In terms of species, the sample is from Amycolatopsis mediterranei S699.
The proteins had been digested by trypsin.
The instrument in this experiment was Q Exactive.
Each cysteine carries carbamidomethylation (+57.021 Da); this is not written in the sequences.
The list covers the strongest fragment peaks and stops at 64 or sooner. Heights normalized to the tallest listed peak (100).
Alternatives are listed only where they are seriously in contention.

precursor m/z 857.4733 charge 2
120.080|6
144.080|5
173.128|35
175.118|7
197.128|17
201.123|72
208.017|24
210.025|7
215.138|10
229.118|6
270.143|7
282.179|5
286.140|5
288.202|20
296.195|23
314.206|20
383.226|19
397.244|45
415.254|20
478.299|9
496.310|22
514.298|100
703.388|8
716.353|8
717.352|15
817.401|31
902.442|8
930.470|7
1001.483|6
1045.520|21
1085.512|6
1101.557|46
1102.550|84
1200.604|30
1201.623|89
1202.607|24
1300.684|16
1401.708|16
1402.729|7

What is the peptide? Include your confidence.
{"TVITVVGNLTSDPELR": "99%"}

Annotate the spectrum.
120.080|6 ?
144.080|5 ?
173.128|35 a2
175.118|7 y1
197.128|17 internal IT-H2O
201.123|72 b2
208.017|24 ?
210.025|7 ?
215.138|10 internal IT
229.118|6 ?
270.143|7 ?
282.179|5 ?
286.140|5 ?
288.202|20 y2
296.195|23 b3-H2O
314.206|20 b3
383.226|19 ?
397.244|45 b4-H2O
415.254|20 b4
478.299|9 ?
496.310|22 b5-H2O
514.298|100 y4
703.388|8 ?
716.353|8 y6
717.352|15 ?
817.401|31 y7
902.442|8 ?
930.470|7 ?
1001.483|6 ?
1045.520|21 ?
1085.512|6 ?
1101.557|46 y10
1102.550|84 ?
1200.604|30 y11
1201.623|89 ?
1202.607|24 ?
1300.684|16 ?
1401.708|16 ?
1402.729|7 ?

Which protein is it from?
Single-stranded DNA-binding protein (RAM_47675, A0A9R0UKH7), residues 5 to 20.

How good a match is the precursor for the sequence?
A theoretical m/z of 857.4727 puts the error at +0.7 ppm.